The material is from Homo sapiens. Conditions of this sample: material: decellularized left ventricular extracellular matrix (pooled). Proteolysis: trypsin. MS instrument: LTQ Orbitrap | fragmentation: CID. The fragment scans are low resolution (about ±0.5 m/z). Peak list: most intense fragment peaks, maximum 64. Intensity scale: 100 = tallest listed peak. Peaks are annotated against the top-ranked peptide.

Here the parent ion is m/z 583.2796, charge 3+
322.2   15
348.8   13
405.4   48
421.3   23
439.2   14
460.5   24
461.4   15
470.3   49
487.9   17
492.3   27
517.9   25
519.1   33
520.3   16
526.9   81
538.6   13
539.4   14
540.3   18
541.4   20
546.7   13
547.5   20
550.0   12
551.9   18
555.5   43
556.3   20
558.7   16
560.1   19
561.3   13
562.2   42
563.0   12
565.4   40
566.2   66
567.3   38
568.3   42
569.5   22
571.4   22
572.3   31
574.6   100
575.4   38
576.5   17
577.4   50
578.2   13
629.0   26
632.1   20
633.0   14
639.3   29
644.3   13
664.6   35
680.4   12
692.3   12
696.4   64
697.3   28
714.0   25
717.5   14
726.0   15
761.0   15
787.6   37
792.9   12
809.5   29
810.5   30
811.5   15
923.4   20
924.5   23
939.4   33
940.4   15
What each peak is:
ion	m/z
b6^2+	348.8
b7^2+	405.4
y7^2+	470.3
y8^2+	526.9
prec-H2O^3+	577.4
y10^2+	632.1
b6	696.4
b6 13C	697.3
b13^2+	787.6
b7	809.5
y7	939.4
y7 13C	940.4
Rank 1: REEAIPLPC[+57.0215]M[+15.9949]C[+57.0215]VTR [90%]
Precursor mass error: -2.6 ppm
Matched intensity: 27%
Backbone bonds with an ion: 4 of 13
Species: Homo sapiens
Order taken from the database: R1-A4, I5-P6, P8-T13